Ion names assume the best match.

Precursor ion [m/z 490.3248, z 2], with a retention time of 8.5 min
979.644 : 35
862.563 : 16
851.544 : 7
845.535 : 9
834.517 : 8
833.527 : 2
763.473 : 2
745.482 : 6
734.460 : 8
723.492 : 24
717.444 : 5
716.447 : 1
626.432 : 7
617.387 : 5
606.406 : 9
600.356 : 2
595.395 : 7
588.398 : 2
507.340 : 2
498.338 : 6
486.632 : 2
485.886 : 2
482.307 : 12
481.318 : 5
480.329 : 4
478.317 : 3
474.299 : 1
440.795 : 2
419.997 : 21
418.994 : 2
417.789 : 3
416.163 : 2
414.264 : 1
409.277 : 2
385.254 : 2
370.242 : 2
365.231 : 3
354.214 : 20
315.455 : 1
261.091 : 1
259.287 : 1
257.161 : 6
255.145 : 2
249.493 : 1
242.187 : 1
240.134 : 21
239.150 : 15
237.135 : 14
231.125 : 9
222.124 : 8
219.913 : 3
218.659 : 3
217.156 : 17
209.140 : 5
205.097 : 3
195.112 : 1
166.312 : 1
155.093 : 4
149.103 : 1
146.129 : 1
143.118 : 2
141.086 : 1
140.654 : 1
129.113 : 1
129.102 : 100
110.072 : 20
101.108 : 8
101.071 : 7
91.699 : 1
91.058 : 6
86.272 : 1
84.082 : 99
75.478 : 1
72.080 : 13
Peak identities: 217.156 y2, 354.214 y3, 482.307 y4, 595.395 y5, 723.492 y6, 851.544 y7, 257.161 b2, 385.254 b3, 498.338 b4, 626.432 b5, 862.563 b7, 834.517 y7-NH3, 239.150 b2-H2O, 240.134 b2-NH3, 480.329 b4-H2O, 745.482 b6-H2O, 845.535 b7-NH3, 101.108 a1, 481.318 prec-H2O++, 979.644 prec, 365.231 internal-KHV, 370.242 internal-QKI, 478.317 internal-IKHV, 507.340 internal-KIKH, 72.080 Imm-V, 84.082 Imm-K-NH3, 101.071 Imm-Q, 110.072 Imm-H
Suggested sequence: KQKIKHVV 99%
PTMs: none
Chemical formula: C45H82N14O10
Cleavages seen: 7 of 7
Organism: Homo sapiens
Residues the ladder does not order: none

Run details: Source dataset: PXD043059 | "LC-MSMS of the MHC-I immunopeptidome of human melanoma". The sample is from Homo sapiens. Conditions of this sample: extract: MHC class I immunoprecipitated peptides. No protease was added before measurement. The peptides were measured on orbitrap.